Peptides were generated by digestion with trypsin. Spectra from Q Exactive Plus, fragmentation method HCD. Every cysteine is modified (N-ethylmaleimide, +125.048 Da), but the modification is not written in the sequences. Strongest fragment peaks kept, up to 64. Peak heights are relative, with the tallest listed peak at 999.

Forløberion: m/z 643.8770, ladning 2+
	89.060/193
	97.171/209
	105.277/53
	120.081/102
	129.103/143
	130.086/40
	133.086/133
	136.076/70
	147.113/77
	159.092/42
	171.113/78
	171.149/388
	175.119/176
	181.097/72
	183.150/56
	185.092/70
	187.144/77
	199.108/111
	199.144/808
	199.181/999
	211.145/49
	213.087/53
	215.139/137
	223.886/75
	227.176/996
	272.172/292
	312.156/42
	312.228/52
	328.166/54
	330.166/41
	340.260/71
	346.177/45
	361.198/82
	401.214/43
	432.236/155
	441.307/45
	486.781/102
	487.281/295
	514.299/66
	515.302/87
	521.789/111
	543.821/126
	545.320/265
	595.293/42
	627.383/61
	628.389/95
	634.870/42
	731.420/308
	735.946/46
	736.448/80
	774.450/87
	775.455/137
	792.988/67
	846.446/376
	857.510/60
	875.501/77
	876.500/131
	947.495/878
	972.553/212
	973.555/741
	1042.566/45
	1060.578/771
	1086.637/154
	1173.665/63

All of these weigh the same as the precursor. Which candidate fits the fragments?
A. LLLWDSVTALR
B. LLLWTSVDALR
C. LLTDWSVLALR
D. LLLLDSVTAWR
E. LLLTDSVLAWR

E, LLLTDSVLAWR. For the b and y ions, the match counts are 6 for A, 7 for B, 4 for C, 8 for D and 12 for E.

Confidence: firm
Identified fragments:
175.119: y1+
361.198: y2+
432.236: y3+
545.320: y4+
731.420: y6+
846.446: y7+
947.495: y8+
1060.578: y9+
1173.665: y10+
227.176: b2+
340.260: b3+
441.307: b4+
1042.566: y9-H2O+
521.789: y9-H2O++
199.181: a2+
634.870: parent-H2O++
187.144: LT-CO internal
215.139: LT internal
312.156: LTD-H2O internal
330.166: LTD internal
159.092: imm(W)
Probably mixed in: VVLPTFILEPR (2+), giving b2+ 199.144, y2+ 272.172, b3+ 312.228, y3+ 401.214, y4+ 514.299, y5+ 627.383, y6+ 774.450, y7+ 875.501, y8+ 972.553